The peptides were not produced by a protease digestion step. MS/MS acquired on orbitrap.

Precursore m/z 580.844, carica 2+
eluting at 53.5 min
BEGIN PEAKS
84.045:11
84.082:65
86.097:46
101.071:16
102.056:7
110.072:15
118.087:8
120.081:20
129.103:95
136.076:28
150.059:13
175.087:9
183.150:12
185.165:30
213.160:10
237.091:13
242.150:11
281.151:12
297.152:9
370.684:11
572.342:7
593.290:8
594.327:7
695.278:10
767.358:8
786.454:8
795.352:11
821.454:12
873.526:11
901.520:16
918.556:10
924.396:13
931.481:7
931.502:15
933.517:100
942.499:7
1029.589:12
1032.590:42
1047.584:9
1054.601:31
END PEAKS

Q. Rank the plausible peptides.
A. KVFERQLQL - confident

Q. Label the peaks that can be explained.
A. 786.454 y6; 933.517 y7 +F; 1032.590 y8 +V; 901.520 b7; 1029.589 b8 +Q; 242.150 y2-18; 572.342 prec-17^2+; 84.045 imm(E-18); 84.082 imm(K-17); 86.097 imm(L/I); 101.071 imm(Q); 102.056 imm(E); 120.081 imm(F)

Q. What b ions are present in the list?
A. b7 and b8.

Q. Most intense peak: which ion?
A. m/z 933.517 is y7: the last 7 residues (FERQLQL), charge 1+.